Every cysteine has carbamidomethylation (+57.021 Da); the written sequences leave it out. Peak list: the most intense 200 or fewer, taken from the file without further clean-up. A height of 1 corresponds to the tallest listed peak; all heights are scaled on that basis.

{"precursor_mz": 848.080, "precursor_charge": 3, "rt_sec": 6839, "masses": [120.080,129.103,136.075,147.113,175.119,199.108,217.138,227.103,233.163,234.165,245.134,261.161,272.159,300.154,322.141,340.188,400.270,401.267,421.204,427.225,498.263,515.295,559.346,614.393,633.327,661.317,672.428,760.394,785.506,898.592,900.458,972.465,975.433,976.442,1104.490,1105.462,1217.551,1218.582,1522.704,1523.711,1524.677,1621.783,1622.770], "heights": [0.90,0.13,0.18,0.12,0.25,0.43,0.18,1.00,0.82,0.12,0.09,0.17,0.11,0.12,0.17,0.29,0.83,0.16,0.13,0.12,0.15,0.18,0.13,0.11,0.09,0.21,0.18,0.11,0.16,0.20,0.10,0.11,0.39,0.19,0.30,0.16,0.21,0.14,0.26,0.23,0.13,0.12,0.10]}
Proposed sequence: FIPEISAYVGTFLEGCQDDPKR
Certainty: 90%
Modifications: only the fixed ones
Calculated monoisotopic mass: 2541.2210 Da
Backbone bonds with an ion: 9 of 21
Source protein: Myb-binding protein 1A (Mybbp1a, O35821)
Observed mass: 2541.218 Da
Identified fragments:
175.119 → y1 +R
400.270 → y3 +PK
515.295 → y4 +D
975.433 → y8
1104.490 → y9 +E
1217.551 → y10 +L
1522.704 → y13 +GTF
1621.783 → y14 +V
261.161 → b2 +FI
498.263 → y4-NH3
233.163 → a2
199.108 → int(PE-CO)
227.103 → int(PE)
322.141 → int(SAY)
340.188 → int(IPE)
120.080 → immonium F
136.075 → immonium Y
234.165 → a2+i
976.442 → y8+i
1523.711 → y13+i

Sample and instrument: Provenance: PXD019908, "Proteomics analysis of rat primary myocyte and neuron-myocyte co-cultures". The sample analysed here came from Rattus norvegicus. The study asks how sympathetic neurons affect cardiomyocyte network dynamics and conduction, using neonatal rat cardiomyocyte monocultures and sympathetic stellate neuron–cardiomyocyte co-cultures. Label-free proteomics compared co-cultures with myocyte monocultures. Only the co-culture runs are in this set. Sample conditions: material: neonatal cardiomyocyte and sympathetic neuron co-culture cells; treatment: co-culture with sympathetic stellate neurons. Digestion enzyme: trypsin. The data come from Q Exactive.